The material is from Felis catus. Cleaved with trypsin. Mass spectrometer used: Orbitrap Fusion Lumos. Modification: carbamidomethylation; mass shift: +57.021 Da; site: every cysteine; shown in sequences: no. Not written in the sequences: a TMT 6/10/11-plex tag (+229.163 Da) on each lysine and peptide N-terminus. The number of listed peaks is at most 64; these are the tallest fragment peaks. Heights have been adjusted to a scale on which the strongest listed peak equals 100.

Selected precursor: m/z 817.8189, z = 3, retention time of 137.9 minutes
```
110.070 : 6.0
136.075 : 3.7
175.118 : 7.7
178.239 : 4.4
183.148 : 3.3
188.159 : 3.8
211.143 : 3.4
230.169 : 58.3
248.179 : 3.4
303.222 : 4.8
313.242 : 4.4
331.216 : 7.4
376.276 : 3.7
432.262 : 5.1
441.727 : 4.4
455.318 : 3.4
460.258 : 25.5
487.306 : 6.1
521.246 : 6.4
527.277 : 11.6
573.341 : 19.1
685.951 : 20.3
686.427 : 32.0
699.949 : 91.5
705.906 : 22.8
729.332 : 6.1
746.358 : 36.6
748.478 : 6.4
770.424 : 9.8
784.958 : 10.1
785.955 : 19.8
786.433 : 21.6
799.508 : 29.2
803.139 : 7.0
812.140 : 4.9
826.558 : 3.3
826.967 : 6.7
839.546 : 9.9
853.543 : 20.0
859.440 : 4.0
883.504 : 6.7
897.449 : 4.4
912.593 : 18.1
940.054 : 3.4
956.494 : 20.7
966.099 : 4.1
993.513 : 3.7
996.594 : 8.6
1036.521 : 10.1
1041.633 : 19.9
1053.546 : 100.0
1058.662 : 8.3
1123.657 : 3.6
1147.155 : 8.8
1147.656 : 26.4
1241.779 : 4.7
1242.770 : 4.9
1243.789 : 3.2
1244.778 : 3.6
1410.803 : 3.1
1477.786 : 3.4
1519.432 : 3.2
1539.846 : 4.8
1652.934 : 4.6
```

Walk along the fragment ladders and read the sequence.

The precursor, m/z 817.8189 with charge state 3+, has neutral mass 2450.435 Da.

y series read C-terminus first; origin at water plus a proton (19.018):
y1 175.118: +156.100 = R
y? 521.246: +346.128 = a gap that could be C(+57.02) + W
y? 746.358: +225.112 = a gap that could be P + Q
y? 859.440: +113.082 = L/I
y? 956.494: +97.054 = P
y? 1053.546: +97.052 = P
y? 1410.803: +357.257 = K(+229.16)
y? 1539.846: +129.043 = E
y? 1652.934: +113.088 = L/I
From the final y ion to the whole peptide (MH+): 798.51 = residues left unassigned

b-ion series, N-terminus onward, starting at 1.007 (a proton):
b1 331.216: +330.209 = T with the terminal +229.16
b2 460.258: +129.042 = E
b3 573.341: +113.083 = L/I
b4 686.427: +113.086 = L/I
b5 799.508: +113.081 = L/I
b6 912.593: +113.085 = L/I
b7 1041.633: +129.040 = E

The steps fix TELLLLEKPPL(225.112 Da)(346.128 Da)R, where a mass stands for residues that they leave open. L = Leu or Ile.

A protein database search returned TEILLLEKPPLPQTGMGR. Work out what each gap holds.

225.112 Da is PQ, whose residues add up to 225.111.
346.128 Da is TGMG, whose residues add up to 346.131.
Calculated mass 2450.434 Da; observed 2450.435 Da.

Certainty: 99%
Annotation: y1 175.118, y5 521.246, y7 746.358, y8 859.440, y9 956.494, y10 1053.546, y10 2+ 527.277, y11 1410.803, y11 2+ 705.906, y12 1539.846, y12 2+ 770.424, y13 1652.934, y13 2+ 826.967, y14 2+ 883.504, y15 2+ 940.054, y16 2+ 996.594, b1 331.216, b2 460.258, b3 573.341, b4 686.427, b5 799.508, b6 912.593, b7 1041.633, b8 2+ 699.949, b9 2+ 748.478, b11 2+ 853.543, b13 2+ 966.099, y7-NH3 729.332, y10-NH3 1036.521, a1 303.222, a2 432.262, p-NH3 3+ 812.140, internal-PL-CO 183.148, internal-PL 211.143, internal-KP 455.318, internal-EK 487.306, whole tag 230.169